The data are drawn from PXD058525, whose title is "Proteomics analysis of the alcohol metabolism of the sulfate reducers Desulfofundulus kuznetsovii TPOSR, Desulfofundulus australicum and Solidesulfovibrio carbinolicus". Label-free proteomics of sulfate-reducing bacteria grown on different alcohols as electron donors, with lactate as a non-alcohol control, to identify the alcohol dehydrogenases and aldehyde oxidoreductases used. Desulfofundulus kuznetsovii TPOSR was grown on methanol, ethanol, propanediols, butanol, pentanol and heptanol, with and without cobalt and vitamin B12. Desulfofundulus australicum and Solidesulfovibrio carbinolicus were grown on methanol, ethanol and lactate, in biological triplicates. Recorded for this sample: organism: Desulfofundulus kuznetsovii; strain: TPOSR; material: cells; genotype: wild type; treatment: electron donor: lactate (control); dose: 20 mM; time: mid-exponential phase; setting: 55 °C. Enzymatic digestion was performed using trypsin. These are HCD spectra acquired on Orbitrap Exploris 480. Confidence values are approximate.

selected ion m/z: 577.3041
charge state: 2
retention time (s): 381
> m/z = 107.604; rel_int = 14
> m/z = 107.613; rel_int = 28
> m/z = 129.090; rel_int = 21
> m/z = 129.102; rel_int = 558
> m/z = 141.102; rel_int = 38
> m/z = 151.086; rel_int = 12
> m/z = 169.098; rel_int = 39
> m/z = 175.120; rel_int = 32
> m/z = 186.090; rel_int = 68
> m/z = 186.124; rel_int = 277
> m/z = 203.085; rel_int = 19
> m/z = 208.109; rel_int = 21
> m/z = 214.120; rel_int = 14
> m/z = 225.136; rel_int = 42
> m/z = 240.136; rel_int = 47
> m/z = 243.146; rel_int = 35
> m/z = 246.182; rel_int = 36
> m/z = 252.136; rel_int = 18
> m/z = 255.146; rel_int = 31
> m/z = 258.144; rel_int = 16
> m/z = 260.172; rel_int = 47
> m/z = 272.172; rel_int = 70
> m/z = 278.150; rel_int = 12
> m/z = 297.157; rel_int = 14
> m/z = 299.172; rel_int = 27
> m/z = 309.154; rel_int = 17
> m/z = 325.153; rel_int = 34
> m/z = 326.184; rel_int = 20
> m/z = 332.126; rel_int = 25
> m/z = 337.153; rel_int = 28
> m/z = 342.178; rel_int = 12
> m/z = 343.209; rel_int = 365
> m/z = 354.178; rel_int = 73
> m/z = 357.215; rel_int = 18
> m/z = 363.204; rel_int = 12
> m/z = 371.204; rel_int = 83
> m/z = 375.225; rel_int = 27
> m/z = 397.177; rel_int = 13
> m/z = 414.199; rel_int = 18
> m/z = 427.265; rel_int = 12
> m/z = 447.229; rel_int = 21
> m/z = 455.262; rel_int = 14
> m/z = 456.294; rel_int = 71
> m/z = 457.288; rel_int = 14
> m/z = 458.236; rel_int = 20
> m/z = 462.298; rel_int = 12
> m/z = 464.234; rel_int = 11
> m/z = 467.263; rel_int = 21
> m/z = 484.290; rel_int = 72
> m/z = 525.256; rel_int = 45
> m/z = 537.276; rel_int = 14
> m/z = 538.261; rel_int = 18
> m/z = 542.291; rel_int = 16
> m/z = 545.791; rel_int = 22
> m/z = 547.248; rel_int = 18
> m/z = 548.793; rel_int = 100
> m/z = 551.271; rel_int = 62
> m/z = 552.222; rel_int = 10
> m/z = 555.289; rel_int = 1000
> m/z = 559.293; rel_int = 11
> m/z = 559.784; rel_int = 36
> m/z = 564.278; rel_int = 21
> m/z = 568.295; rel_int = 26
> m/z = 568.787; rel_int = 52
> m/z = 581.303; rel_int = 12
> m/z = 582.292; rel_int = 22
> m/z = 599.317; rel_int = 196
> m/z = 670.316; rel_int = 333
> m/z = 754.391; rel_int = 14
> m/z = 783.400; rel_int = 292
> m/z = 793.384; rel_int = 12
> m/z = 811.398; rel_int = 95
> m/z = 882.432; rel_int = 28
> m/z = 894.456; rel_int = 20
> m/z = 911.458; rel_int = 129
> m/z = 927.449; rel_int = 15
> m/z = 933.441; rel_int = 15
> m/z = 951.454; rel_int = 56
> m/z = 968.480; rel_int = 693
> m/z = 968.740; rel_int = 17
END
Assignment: GKGQIDPDAPR
Confidence in the match: firm, 99%
Other contenders: -
Formula: C48H80N16O17; Mass error: +4.3 ppm; Share of listed intensity explained: 74%; Bonds covered: 10 of 10; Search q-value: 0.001; Protein: Probable membrane transporter protein (SAMN02745219_00146, A0A1M6AHI6); Neutral mass: 1152.594 Da; Order not fixed by the main ion series: none
Explained peaks: b2-NH3 (169.098), y1 (175.120), b2 (186.124), b3-H2O (225.136), b3 (243.146), y2-NH3 (255.146), y2 (272.172), y5 2+ (278.150), int(GQI) (299.172), y3-NH3 (326.184), y3 (343.209), b4-NH3 (354.178), b4 (371.204), int(GQID) (414.199), int(KGQI) (427.265), y8-H2O 2+ (447.229), a5 (456.294), y4 (458.236), b5-NH3 (467.263), b5 (484.290), y5-H2O (537.276), y5-NH3 (538.261), y10 2+ (548.793), y5 (555.289), prec-H2O 2+ (568.295), prec-NH3 2+ (568.787), b6-H2O (581.303), b6-NH3 (582.292), b6 (599.317), y6 (670.316), y7 (783.400), b8-H2O (793.384), b8 (811.398), b9 (882.432), y8 (911.458), y9-NH3 (951.454), y9 (968.480)